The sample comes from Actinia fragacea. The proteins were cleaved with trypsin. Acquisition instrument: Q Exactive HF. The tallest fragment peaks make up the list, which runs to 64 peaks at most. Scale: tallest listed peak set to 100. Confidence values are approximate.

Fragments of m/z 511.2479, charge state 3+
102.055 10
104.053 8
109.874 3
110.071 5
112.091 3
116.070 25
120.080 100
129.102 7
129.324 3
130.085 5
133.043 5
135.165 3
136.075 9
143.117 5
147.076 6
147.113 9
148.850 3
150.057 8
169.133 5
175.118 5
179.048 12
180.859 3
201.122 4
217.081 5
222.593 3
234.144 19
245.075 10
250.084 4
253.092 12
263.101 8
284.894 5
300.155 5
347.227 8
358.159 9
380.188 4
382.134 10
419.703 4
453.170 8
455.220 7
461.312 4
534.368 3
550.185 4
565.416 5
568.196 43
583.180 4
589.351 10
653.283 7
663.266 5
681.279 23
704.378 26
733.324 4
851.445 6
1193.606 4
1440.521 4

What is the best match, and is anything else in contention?
DHEADIFDELISK (confidence 99%)

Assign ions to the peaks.
120.08,imm(F)
568.20,b5
704.38,y6
681.28,b6
234.14,y2
253.09,b2
589.35,y5
102.06,imm(E)
382.13,b3
245.08,int(DE)
358.16,int(DEL)
147.11,y1
347.23,y3
263.10,int(FD)
453.17,b4
129.10,y1-H2O
653.28,a6
851.45,y7
217.08,int(DE-CO)
110.07,imm(H)
663.27,b6-H2O
300.16,int(ADI)
130.09,y1-NH3
550.19,b5-H2O
201.12,int(IS)